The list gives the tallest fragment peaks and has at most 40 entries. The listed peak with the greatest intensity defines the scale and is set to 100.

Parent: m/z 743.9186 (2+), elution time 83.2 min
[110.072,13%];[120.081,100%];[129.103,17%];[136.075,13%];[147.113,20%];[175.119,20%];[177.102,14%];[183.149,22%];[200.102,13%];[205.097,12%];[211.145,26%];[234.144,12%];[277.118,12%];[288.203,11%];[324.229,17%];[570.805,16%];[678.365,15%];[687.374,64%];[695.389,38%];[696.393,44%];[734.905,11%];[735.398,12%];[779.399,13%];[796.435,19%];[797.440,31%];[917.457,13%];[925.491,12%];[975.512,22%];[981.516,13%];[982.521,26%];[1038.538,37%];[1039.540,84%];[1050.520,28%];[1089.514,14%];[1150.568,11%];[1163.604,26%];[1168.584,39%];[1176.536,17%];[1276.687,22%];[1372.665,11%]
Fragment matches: y12++ = 687.374, y6-H2O = 695.389, y9 = 1050.520, b2 = 211.145, y10 = 1163.604, a2 = 183.149, y11 = 1276.687, y1 = 147.113, y1-H2O = 129.103, b3 = 324.229, b10++ = 570.805, y12-H2O++ = 678.365, H immonium = 110.072, prec-NH3++ = 735.398, y2 = 234.144, prec-H2O++ = 734.905
Best candidate: IPLLSDLTHQISK and a sodium ion in place of a proton (+21.982 Da), position not fixed by the fragments - 90%
Protein's organism: Homo sapiens
Observed mass: 1485.823 Da

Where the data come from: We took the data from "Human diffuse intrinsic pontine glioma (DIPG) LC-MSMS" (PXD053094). The sample was taken from Homo sapiens. Conditions of this sample: material: anti-Flag immunoprecipitate from whole-cell lysate; extract: Flag affinity pull-down, SDS-PAGE gel bands. Cleavage enzyme: trypsin. These are HCD spectra acquired on Q Exactive HF.